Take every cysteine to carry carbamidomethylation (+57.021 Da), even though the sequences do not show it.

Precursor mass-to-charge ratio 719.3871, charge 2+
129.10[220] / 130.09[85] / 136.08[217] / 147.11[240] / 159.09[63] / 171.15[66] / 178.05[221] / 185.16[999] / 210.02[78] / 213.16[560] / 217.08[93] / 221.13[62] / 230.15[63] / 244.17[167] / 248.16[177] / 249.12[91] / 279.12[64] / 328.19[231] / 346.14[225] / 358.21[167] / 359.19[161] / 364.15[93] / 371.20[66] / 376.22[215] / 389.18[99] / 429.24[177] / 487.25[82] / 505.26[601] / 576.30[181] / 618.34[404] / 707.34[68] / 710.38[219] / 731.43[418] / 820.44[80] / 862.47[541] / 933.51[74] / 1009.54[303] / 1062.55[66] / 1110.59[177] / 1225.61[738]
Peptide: VLDTFMLLEQTK [99%]
Elemental formula: C65H108N14O20S
Precursor error: +0.8 ppm
Protein: Alpha-actinin A (abpA, P05095)
Protein positions: 257-268
Measured neutral mass: 1436.760 Da
Residues whose order the peaks leave open: V1-L2
Matched peaks:
y1-H2O: 129.10
y1-NH3: 130.09
y1: 147.11
a2: 185.16
b2: 213.16
DT internal: 217.08
TF-CO internal: 221.13
y2-H2O: 230.15
y2: 248.16
TF internal: 249.12
FM internal: 279.12
b3: 328.19
DTF-H2O internal: 346.14
y3-H2O: 358.21
y3-NH3: 359.19
DTF internal: 364.15
LEQ internal: 371.20
y3: 376.22
b4: 429.24
y4-H2O: 487.25
y4: 505.26
b5: 576.30
y5: 618.34
b6: 707.34
precursor-H2O++: 710.38
y6: 731.43
b7: 820.44
y7: 862.47
b8: 933.51
y8: 1009.54
b9: 1062.55
y9: 1110.59
y10: 1225.61

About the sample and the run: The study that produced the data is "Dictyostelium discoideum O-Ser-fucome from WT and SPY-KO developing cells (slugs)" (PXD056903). Species of origin: Dictyostelium discoideum. Peptides were generated by digestion with trypsin. MS/MS on Q Exactive Plus, fragmentation by HCD.